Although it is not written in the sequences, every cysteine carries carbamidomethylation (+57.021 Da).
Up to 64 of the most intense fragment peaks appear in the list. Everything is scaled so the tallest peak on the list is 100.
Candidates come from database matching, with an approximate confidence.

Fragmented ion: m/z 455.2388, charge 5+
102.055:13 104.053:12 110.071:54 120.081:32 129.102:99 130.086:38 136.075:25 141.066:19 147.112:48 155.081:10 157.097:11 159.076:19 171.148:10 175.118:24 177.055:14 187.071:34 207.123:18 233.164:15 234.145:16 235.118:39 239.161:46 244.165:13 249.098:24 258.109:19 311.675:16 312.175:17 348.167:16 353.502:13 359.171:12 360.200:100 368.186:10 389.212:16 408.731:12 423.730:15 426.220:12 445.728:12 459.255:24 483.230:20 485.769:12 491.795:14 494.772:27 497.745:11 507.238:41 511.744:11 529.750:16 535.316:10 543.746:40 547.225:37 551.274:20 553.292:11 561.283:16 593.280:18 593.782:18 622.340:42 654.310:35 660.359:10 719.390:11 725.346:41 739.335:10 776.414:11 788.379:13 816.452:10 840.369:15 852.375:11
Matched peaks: 102.055: Imm-E | 104.053: Imm-M | 110.071: Imm-H | 129.102: y1-H2O+ | 130.086: y1-NH3+ | 147.112: y1+ | 408.731: y8++ | 459.255: y9++ | 483.230: b4-CH4SO+ | 485.769: y10-H2O++ | 494.772: y10++ | 543.746: b9++ | 547.225: b4+ | 593.280: b10++ | 593.782: b10++ M+1 | 788.379: b7-CH4SO+ | 816.452: y8+ | 852.375: b7+
Peptide call: M(ox)RQDPAHPHVVATGGKENALK
How sure: good
Explained intensity: 35%; Bond coverage: 8 of 20; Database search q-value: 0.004; Neutral mass: 2271.158 Da

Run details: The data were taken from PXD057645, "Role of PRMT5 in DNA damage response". The sample was prepared from Homo sapiens. Proteins were subjected to digestion with trypsin. Instrument and fragmentation method: Orbitrap Exploris 240, HCD.